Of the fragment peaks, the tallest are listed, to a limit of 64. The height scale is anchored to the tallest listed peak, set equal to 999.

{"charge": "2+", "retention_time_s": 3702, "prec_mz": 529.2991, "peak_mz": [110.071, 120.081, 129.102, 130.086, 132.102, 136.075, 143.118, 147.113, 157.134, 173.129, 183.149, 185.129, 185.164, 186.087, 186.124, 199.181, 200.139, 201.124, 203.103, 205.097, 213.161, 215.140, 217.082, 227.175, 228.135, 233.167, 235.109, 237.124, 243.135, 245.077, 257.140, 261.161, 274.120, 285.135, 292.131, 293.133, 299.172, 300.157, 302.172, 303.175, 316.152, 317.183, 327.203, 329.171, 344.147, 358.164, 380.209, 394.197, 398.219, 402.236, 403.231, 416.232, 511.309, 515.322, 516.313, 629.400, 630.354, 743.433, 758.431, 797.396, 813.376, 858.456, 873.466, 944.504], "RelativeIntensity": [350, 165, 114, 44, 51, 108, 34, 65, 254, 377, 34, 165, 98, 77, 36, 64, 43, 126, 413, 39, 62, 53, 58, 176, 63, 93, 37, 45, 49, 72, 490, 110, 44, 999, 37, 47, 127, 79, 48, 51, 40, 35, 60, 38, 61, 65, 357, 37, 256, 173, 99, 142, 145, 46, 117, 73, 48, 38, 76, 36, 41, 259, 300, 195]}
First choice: LADELINAAK
Confidence in the match: very strong, 99%
Alternatives: n/a
PTMs: none | Chemical formula: C46H80N12O16 | Calculated mass: 1056.5815 Da | Bond coverage: 7 of 9 | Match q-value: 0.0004 | Protein's organism: Danio rerio | Measured neutral mass: 1056.584 Da
Annotation:
m/z 147.113: y1
m/z 403.231: y4
m/z 516.313: y5
m/z 629.400: y6
m/z 758.431: y7
m/z 873.466: y8
m/z 944.504: y9
m/z 185.129: b2
m/z 300.157: b3
m/z 129.102: y1-H2O
m/z 130.086: y1-NH3
m/z 200.139: y2-H2O
m/z 201.124: y2-NH3
m/z 157.134: a2

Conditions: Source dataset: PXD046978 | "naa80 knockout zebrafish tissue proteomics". The sample was sourced from Danio rerio. Experimental condition: material: gut; genotype: wild type. Protein cleavage by trypsin. Acquired on Orbitrap Exploris 480 with HCD.